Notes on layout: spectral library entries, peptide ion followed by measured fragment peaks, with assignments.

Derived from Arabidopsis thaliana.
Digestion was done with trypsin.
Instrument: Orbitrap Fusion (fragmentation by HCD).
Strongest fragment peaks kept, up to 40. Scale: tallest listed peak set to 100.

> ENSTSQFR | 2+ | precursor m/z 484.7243
[84.044,31] = imm. E-H2O
[108.679,16]
[110.071,26]
[120.764,16]
[143.080,18]
[181.620,29]
[181.638,25]
[193.913,17]
[226.083,23] = b2-H2O
[322.188,35] = y2
[450.246,26] = y3
[537.278,100] = y4
[638.325,31] = y5
[654.369,19]
[725.354,39] = y6
Assignment confidence: firm

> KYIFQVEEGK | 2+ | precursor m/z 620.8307
[101.106,7] = a1
[120.080,5] = imm. F
[129.101,100] = y1-H2O
[130.085,6] = y1-NH3
[136.074,13] = imm. Y
[147.112,9] = y1
[186.122,8] = y2-H2O
[197.163,6]
[204.133,31] = y2
[247.142,13]
[249.159,9] = internal YI-CO
[274.154,8] = b2-H2O
[275.138,11] = b2-NH3
[276.133,14] = internal FQ
[277.154,8] = internal YI
[292.164,15] = b2
[315.165,17] = y3-H2O
[333.175,18] = y3
[375.202,8] = internal FQV
[377.254,5] = a3
[387.238,15] = b3-H2O
[389.217,11] = internal IFQ
[405.249,13] = b3
[437.075,8]
[444.207,11] = y4-H2O
[462.218,20] = y4
[544.188,17]
[561.197,8]
[561.287,23] = y5
[562.199,80]
[612.315,11] = parent-NH3^2
[671.342,7] = y6-H2O
[672.321,9] = y6-NH3
[680.376,6] = b5
[689.346,16] = y6
[779.437,7] = b6
[836.414,69] = y7
[949.497,61] = y8
[1022.380,6]
[1112.561,44] = y9
Assignment confidence: firm

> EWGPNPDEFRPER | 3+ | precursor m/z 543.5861
[127.086,10] = internal GP-CO
[130.065,24]
[132.080,9]
[136.075,9]
[155.082,7] = internal GP
[157.060,22]
[175.118,16] = y1
[181.632,15]
[186.123,7]
[187.087,8]
[201.123,18]
[203.066,19]
[212.102,18] = internal PN
[229.117,24]
[269.123,9] = internal GPN
[270.123,23]
[288.134,18] = a2
[298.118,11] = b2-H2O
[316.149,25]
[342.221,8]
[344.143,7]
[352.694,11] = y5^2
[401.214,14] = y3
[413.165,11]
[417.216,23] = y6^2
[419.539,8] = y10^3
[419.874,11] = y10^3 iso1
[431.176,61]
[514.749,9]
[523.256,100] = y8^2
[534.809,11]
[572.263,9]
[580.277,26] = y9^2
[580.778,30] = y9^2 iso1
[585.763,20]
[595.251,10]
[628.803,26] = y10^2
[629.305,41]
[657.315,96] = y11^2
[874.500,13]
Assignment confidence: firm